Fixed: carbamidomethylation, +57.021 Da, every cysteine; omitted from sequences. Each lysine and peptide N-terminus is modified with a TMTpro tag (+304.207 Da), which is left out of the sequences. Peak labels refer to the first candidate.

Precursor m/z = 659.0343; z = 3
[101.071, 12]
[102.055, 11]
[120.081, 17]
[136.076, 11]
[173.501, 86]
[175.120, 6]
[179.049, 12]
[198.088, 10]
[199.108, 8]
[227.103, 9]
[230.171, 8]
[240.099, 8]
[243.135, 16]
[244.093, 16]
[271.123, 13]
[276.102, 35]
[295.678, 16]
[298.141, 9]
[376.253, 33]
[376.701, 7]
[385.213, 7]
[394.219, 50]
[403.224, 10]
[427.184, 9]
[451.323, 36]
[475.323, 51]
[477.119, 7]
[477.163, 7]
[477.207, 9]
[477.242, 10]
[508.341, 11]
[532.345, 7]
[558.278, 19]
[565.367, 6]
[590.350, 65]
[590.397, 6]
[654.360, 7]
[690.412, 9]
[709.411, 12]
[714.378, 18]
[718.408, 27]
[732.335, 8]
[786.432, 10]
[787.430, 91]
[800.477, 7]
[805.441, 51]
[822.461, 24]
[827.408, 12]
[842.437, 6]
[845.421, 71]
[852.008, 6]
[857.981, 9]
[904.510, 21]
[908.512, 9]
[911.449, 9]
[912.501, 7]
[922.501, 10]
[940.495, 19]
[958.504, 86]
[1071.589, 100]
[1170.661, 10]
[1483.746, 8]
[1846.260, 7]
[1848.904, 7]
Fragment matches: 558.278 is y5, 714.378 is y6, 845.421 is y7, 958.504 is y8, 1071.589 is y9, 1170.661 is y10, 376.253 is b1, 475.323 is b2, 590.350 is b3, 718.408 is b4, 805.441 is b5, 904.510 is b6, 709.411 is b10++, 822.461 is b12++, 857.981 is b13++, 922.501 is b14++, 243.135 is y2-H2O, 827.408 is y7-H2O, 940.495 is y8-H2O, 1483.746 is y13-NH3, 787.430 is b5-H2O, 690.412 is a4, 199.108 is PE-CO internal, 227.103 is PE internal, 244.093 is DQ internal, 298.141 is PEA internal, 427.184 is PEAE internal, 101.071 is Imm-Q, 102.055 is Imm-E
Best candidate: AVDQSVLLMRPEAEL
Match confidence: near certain, 99%
Elemental formula: C80[13C]7H148N20[15N]2O27S
Precursor error: +1.5 ppm
Backbone bonds with an ion: 13 of 14
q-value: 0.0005
Measured neutral mass: 1974.081 Da
Cleavage: one end was not made by the enzyme

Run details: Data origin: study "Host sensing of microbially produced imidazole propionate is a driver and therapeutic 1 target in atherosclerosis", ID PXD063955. In terms of species, the sample is from Mus musculus. Enzymatic digestion was performed using trypsin. Fragmentation: HCD; instrument: Orbitrap Fusion.